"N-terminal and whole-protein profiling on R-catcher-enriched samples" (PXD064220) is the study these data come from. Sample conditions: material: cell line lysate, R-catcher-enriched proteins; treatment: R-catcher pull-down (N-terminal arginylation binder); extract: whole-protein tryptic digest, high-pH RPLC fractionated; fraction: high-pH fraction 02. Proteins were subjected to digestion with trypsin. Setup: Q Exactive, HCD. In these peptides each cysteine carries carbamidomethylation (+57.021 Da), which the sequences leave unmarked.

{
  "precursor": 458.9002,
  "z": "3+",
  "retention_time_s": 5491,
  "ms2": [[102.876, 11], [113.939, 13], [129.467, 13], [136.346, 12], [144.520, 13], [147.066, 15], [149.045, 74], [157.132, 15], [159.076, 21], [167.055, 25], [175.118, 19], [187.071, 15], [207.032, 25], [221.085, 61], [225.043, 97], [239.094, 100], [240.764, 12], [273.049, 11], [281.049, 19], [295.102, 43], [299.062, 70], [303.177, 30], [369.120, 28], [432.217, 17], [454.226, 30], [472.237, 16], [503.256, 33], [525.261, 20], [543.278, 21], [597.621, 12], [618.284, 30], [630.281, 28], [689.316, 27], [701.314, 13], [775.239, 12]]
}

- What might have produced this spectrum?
  ASLETAIADAEQR
Reliability: firm
Not ruled out: none close

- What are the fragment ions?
  503.256: y4
618.284: y5
303.177: y2
689.316: y6
159.076: b2
175.118: y1
432.217: y3

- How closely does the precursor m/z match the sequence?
  Calculated m/z: 458.9002; error: +0.1 ppm.